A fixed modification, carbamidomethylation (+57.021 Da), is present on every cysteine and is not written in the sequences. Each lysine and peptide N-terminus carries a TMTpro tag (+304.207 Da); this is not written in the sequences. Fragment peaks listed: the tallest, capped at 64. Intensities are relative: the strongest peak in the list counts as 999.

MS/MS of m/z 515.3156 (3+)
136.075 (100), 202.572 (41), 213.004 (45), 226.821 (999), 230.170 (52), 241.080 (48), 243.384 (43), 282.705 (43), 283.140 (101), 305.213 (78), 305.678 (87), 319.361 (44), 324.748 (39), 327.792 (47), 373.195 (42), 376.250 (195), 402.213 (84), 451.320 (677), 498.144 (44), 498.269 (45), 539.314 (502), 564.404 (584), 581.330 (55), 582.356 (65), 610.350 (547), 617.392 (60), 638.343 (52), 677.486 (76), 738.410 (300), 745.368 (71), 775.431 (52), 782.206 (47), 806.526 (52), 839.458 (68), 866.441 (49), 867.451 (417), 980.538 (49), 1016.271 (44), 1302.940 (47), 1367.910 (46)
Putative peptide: AYAQELLK (99%)
PTMs: only the fixed ones | Molecular formula: C59[13C]14H120N12[15N]4O19 | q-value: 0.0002 | Source protein: Mevalonate kinase (Bd1628, Q6MMK0) | Location: 217-224 | Organism: Bdellovibrio bacteriovorus
Fragment ions: {"immonium Y": 136.075, "y2(2+)": 282.705, "whole tag": 305.213, "b1": 376.250, "y1": 451.320, "b2": 539.314, "y2": 564.404, "a3": 582.356, "b3": 610.350, "y3": 677.486, "b4": 738.410, "y4": 806.526, "a5": 839.458, "b5": 867.451, "b6": 980.538}

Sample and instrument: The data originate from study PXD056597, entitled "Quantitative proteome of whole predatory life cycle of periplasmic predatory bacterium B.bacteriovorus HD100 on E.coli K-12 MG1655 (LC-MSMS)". Sample species: Bdellovibrio bacteriovorus HD100. Proteins were cut into peptides with trypsin. Acquisition instrument: Orbitrap Fusion Lumos.